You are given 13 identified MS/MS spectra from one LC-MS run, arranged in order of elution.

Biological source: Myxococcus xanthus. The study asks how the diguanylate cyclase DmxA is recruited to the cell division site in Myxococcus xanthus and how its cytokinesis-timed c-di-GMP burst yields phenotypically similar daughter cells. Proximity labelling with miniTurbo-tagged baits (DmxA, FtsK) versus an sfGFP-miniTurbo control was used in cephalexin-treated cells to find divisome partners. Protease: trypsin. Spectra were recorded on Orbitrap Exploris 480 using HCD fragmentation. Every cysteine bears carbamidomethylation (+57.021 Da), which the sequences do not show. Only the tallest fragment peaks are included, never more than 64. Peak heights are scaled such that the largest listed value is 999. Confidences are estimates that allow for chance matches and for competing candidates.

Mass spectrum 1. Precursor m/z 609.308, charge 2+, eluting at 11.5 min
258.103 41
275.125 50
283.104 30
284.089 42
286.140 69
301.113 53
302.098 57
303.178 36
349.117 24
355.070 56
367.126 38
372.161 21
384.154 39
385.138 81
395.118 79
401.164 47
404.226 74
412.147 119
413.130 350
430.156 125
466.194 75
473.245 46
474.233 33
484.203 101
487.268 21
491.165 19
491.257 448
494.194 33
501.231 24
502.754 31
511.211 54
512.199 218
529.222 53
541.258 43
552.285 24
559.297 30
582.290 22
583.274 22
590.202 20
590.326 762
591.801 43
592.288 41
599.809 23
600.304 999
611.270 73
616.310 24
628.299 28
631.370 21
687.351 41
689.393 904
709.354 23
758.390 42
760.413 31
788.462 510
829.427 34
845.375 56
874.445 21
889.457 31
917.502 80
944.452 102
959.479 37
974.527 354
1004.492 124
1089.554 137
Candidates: {"QDGEVVVSTQR": "confident, 99%"}
Calculated mass: 1216.6048 Da
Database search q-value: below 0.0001
What each peak is: 600.304 [prec-H2O^2+] | 689.393 [y6] | 590.326 [y5] | 788.462 [y7] | 491.257 [y4] | 974.527 [y9] | 413.130 [b4-NH3] | 512.199 [b5-NH3] | 1089.554 [y10] | 430.156 [b4] | 412.147 [b4-H2O] | 917.502 [y8] | 404.226 [y3] | 611.270 [b6-NH3] | 286.140 [int(GEV)] | 302.098 [int(DGE)] | 511.211 [b5-H2O] | 529.222 [b5] | 301.113 [b3] | 401.164 [int(DGEV)] | 473.245 [y4-H2O] | 284.089 [b3-NH3] | 303.178 [y2] | 474.233 [y4-NH3] | 283.104 [b3-H2O] | 628.299 [b6] | 501.231 [a5] | 709.354 [b7-H2O]

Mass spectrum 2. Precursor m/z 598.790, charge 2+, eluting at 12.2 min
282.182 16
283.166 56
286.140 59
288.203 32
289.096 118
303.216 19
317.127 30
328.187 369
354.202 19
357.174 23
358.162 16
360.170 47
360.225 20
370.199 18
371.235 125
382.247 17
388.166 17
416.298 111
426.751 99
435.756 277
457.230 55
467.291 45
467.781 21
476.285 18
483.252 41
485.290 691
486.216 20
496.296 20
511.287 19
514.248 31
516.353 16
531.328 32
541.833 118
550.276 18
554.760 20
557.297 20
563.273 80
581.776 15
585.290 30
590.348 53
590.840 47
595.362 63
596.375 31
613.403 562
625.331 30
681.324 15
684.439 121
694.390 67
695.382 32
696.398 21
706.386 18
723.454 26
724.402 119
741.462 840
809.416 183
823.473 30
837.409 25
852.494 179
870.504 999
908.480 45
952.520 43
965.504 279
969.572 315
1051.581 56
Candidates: {"ACGVDYDIRK": "probable, 90%"}
Calculated mass: 1195.5656 Da
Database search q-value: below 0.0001
What each peak is: 965.504 [y8] | 809.416 [y6] | 289.096 [b3] | 416.298 [y3] | 563.273 [y9^2+] | 694.390 [y5] | 360.170 [a4] | 908.480 [y7] | 483.252 [y8^2+] | 531.328 [y4] | 554.760 [y9-NH3^2+] | 303.216 [y2] | 388.166 [b4]

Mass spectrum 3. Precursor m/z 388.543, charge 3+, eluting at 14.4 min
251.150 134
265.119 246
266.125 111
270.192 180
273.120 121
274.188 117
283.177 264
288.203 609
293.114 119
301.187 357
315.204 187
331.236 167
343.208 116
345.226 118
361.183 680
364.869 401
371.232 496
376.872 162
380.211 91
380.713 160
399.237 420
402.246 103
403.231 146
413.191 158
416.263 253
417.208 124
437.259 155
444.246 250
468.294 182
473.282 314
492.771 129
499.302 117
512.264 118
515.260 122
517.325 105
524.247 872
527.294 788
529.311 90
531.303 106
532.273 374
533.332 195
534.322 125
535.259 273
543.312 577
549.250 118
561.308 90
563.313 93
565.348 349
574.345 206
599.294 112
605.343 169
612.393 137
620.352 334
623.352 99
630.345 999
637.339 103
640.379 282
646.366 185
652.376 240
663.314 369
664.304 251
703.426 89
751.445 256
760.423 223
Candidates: {"RLEQLYEGR": "confident, 99%"}
Calculated mass: 1162.6095 Da
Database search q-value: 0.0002
What each peak is: 524.247 [y4] | 527.294 [b4] | 361.183 [y3] | 399.237 [b3] | 640.379 [b5] | 270.192 [b2] | 499.302 [a4] | 623.352 [b5-NH3]

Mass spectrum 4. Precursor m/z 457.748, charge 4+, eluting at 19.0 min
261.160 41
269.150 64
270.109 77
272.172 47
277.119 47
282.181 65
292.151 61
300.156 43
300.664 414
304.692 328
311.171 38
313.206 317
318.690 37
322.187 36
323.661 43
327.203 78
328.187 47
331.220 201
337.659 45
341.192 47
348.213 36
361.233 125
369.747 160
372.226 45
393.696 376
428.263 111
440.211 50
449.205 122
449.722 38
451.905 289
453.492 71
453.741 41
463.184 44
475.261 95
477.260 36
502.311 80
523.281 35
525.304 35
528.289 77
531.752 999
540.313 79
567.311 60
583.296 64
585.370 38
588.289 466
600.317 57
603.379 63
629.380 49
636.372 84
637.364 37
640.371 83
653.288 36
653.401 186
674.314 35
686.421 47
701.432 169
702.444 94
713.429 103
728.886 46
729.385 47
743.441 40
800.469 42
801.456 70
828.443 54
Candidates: {"KDKPAILFEGEPGDRR": "probable, 90%"}
Calculated mass: 1826.9639 Da
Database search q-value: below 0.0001
What each peak is: 531.752 [y9^2+] | 588.289 [y10^2+] | 300.664 [y5^2+] | 393.696 [y7^2+] | 331.220 [y2] | 653.401 [b6] | 449.205 [y8-H2O^2+] | 636.372 [b6-NH3] | 540.313 [b5] | 327.203 [b6^2+] | 270.109 [int(PGD)] | 453.492 [prec-NH3^4+] | 282.181 [int(PAI)] | 583.296 [y5-NH3] | 292.151 [y5-NH3^2+] | 600.317 [y5] | 277.119 [int(FE)] | 729.385 [y13^2+ isotope] | 728.886 [y13^2+] | 372.226 [b3] | 463.184 [int(FEGE)] | 261.160 [int(LF)] | 453.741 [prec-NH3^4+ isotope] | 318.690 [b6-NH3^2+] | 523.281 [b5-NH3]

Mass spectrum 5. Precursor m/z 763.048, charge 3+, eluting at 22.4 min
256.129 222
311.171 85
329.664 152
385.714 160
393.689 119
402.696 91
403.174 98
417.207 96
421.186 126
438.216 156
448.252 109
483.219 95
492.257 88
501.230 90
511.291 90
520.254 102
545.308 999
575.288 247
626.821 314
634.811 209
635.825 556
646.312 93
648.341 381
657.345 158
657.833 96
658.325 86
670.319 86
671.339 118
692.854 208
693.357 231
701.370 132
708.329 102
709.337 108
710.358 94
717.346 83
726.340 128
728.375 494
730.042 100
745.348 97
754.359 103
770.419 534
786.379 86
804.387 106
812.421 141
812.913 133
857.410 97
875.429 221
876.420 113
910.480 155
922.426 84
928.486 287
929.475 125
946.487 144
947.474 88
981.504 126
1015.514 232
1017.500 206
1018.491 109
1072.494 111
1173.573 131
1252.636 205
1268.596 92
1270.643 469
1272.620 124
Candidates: {"AAPASTFATQAPGTSGTPQPPFGK": "probable, 90%"}
Calculated mass: 2286.1281 Da
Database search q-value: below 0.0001
What each peak is: 545.308 [y5] | 635.825 [y13^2+] | 770.419 [y7] | 1270.643 [y13] | 626.821 [y13-H2O^2+] | 928.486 [y9] | 1015.514 [y10] | 256.129 [int(PAS)] | 1017.500 [b11] | 1252.636 [y13-H2O] | 385.714 [y7^2+] | 910.480 [y9-H2O] | 1272.620 [b14] | 671.339 [y14^2+] | 448.252 [y4] | 646.312 [b7] | 501.230 [int(PGTSGT)] | 311.171 [b4]

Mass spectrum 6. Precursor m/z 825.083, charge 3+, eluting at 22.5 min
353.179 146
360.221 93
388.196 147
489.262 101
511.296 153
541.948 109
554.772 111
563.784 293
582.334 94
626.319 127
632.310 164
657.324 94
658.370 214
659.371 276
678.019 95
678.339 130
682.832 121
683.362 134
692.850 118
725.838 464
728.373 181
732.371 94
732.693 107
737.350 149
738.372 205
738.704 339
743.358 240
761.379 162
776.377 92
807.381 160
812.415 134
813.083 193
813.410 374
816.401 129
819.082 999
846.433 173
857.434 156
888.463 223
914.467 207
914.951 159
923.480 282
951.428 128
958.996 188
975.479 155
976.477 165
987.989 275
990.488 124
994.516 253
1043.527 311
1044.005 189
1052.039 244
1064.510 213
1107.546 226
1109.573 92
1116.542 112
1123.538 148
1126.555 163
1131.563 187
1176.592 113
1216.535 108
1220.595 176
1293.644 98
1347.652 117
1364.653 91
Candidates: {"ELQQFNHLVTHHTYVHENVK": "confident, 99%"}
Calculated mass: 2472.2298 Da
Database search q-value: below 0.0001
What each peak is: 819.082 [prec-H2O^3+] | 1043.527 [y17-NH3^2+] | 563.784 [y9^2+] | 987.989 [y16^2+] | 1052.039 [y17^2+] | 1107.546 [y18-NH3^2+] | 888.463 [y7] | 914.467 [y15^2+] | 632.310 [y10^2+] | 1126.555 [y9] | 857.434 [y14^2+] | 353.179 [b3-H2O] | 626.319 [y5] | 682.832 [y11^2+] | 1347.652 [y11-NH3] | 554.772 [y9-H2O^2+] | 489.262 [y4] | 732.371 [y12^2+] | 360.221 [y3] | 1109.573 [b9] | 1364.653 [y11]

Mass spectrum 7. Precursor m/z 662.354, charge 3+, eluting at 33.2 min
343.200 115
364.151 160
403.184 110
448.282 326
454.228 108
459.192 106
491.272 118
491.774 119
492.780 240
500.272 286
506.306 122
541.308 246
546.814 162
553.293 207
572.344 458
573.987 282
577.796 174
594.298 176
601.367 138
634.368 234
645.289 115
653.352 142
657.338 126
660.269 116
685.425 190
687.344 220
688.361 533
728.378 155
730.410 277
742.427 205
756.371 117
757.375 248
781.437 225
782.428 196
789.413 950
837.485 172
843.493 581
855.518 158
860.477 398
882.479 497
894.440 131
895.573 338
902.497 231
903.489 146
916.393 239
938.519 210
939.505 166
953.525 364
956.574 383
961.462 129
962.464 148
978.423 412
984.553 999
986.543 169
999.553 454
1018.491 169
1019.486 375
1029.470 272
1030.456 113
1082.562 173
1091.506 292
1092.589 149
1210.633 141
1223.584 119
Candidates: {"THEYEQQLIIEEAILR": "probable, 90%"}
Calculated mass: 1984.0266 Da
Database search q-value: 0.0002
What each peak is: 843.493 [y7] | 956.574 [y8] | 730.410 [y6] | 1029.470 [b8] | 757.375 [b12^2+] | 916.393 [b7] | 601.367 [y5] | 660.269 [b5]
Looks chimeric with: FPIRVELEPLTGEDLVR [z=3] - 688.361 [y6] | 742.427 [b6] | 789.413 [y7] | 855.518 [b7] | 902.497 [y8] | 984.553 [b8] | 999.553 [y9]

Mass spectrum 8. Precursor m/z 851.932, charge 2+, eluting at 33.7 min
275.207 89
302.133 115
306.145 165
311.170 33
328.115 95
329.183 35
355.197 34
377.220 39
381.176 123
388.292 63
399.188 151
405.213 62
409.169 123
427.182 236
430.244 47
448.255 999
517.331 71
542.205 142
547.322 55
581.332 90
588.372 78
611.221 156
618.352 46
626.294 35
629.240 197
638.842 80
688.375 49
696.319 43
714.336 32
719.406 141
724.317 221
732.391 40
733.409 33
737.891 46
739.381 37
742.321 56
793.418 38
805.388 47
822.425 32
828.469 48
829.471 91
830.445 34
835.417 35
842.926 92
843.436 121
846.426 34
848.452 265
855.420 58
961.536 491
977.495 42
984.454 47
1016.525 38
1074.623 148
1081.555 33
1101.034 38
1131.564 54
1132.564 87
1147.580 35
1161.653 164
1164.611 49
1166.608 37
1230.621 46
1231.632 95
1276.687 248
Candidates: {"[Gln->pyro-Glu]-QESVDSILEMAELKK": "confident, 99%"}
Calculated mass: 1701.8495 Da
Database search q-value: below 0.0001
What each peak is: 961.536 [y8] | 848.452 [y7] | 1276.687 [y11] | 427.182 [b4] | 724.317 [b7-H2O] | 629.240 [b6] | 1161.653 [y10] | 611.221 [b6-H2O] | 399.188 [a4] | 1074.623 [y9] | 542.205 [b5] | 719.406 [y6] | 409.169 [b4-H2O] | 302.133 [int(SVD)] | 328.115 [b3] | 842.926 [prec-H2O^2+] | 581.332 [y10^2+] | 275.207 [y2] | 638.842 [y11^2+] | 588.372 [y5] | 517.331 [y4] | 388.292 [y3] | 855.420 [b8] | 742.321 [b7] | 688.375 [y12^2+] | 984.454 [b9] | 830.445 [y7-H2O]

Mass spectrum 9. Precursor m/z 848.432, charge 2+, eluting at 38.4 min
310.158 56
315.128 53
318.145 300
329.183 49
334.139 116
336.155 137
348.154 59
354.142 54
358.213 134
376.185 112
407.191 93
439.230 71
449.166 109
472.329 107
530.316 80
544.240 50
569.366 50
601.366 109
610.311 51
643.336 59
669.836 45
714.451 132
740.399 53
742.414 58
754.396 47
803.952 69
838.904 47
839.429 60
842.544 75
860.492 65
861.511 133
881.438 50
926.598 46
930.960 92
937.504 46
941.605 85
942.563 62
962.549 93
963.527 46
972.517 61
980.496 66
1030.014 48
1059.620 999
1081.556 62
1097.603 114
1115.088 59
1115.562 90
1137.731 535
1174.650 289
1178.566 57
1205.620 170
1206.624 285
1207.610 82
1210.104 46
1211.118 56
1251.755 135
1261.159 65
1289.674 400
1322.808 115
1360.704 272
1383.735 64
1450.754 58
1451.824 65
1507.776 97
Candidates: {"TSFADDPTFLELLAR": "confident, 99%"}
Calculated mass: 1694.8516 Da
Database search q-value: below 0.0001
What each peak is: 1059.620 [y9] | 1289.674 [y11] | 318.145 [b3-H2O] | 1174.650 [y10] | 1360.704 [y12] | 336.155 [b3] | 861.511 [y7] | 714.451 [y6] | 334.139 [int(FAD)] | 449.166 [int(FADD)] | 601.366 [y5] | 472.329 [y4] | 1507.776 [y13] | 407.191 [b4] | 530.316 [y9^2+] | 839.429 [prec-H2O^2+] | 754.396 [y13^2+]

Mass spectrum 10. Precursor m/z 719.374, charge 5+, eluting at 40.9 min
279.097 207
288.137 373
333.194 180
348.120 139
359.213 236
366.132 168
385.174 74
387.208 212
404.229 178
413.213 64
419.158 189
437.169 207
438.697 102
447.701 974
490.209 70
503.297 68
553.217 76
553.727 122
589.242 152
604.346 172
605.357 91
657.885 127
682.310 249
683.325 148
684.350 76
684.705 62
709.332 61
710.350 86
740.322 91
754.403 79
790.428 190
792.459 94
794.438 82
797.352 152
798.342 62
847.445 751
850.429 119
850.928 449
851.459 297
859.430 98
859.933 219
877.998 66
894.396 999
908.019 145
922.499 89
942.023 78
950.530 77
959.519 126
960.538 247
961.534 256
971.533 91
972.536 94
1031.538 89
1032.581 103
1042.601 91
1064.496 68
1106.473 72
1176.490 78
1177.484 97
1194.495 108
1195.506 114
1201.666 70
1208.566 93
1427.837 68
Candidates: {"VGMVPAGAAALIAAGHTVLIETNAGVGSGIPDSEYQR": "probable, 90%"}
Calculated mass: 3591.8355 Da
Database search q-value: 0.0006
What each peak is: 894.396 [y7] | 447.701 [y7^2+] | 288.137 [b3] | 682.310 [y5] | 359.213 [a4] | 387.208 [b4] | 797.352 [y6] | 438.697 [y7-H2O^2+] | 1208.566 [y11] | 794.438 [b18^2+] | 754.403 [b9] | 1064.496 [y9] | 709.332 [y14-H2O^2+]
Looks chimeric with: YDSAPATDGSGTALGWTVAWK [z=3] - 279.097 [b2] | 333.194 [y2] | 366.132 [b3] | 404.229 [y3] | 437.169 [b4] | 503.297 [y4] | 604.346 [y5] | 790.428 [y6] | 847.445 [y7] | 960.538 [y8] | 1194.495 [b13]

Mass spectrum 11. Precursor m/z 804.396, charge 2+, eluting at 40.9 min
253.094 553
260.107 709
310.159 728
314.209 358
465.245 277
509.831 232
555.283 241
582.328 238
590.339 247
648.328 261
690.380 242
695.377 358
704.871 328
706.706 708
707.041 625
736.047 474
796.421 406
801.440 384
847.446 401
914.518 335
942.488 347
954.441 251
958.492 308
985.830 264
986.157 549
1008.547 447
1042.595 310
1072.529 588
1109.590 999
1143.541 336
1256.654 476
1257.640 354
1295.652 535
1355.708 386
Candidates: {"HDVIAFLTFMEER": "probable, 90%"}
Calculated mass: 1606.7814 Da
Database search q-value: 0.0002
What each peak is: 1072.529 [y8] | 253.094 [b2] | 1256.654 [y10] | 796.421 [b7] | 1355.708 [y11] | 1143.541 [y9] | 465.245 [b4]

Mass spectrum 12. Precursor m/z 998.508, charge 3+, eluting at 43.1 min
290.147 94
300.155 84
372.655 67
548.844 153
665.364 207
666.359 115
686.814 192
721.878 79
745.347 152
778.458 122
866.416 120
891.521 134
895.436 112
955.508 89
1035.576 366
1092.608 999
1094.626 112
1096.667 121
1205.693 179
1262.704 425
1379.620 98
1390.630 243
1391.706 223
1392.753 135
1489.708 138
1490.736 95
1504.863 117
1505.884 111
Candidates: {"AADPERGSLGEGSYVLEGIGGSLLYLVDR": "probable, 90%"}
Calculated mass: 2992.5142 Da
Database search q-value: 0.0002
What each peak is: 1092.608 [y10] | 1262.704 [y12] | 1035.576 [y9] | 1390.630 [b14] | 665.364 [y5] | 686.814 [b14-H2O^2+] | 1205.693 [y11] | 745.347 [b15^2+] | 1489.708 [b15] | 891.521 [y7] | 778.458 [y6] | 866.416 [b17^2+] | 1504.863 [y14] | 290.147 [y2] | 300.155 [int(LGE)]

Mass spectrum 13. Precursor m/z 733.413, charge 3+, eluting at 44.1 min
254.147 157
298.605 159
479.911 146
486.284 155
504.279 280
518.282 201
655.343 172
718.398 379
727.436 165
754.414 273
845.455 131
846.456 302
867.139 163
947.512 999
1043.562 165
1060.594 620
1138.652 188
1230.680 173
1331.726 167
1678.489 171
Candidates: {"LAGEVGAGVLTGLLTQSLEELK": "probable, 90%"}
Calculated mass: 2197.2206 Da
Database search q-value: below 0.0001
What each peak is: 947.512 [y8] | 1060.594 [y9] | 718.398 [y6] | 846.456 [y7] | 754.414 [b9] | 518.282 [y4] | 1138.652 [b13] | 1230.680 [y11] | 655.343 [b8] | 1331.726 [y12] | 1043.562 [y9-NH3]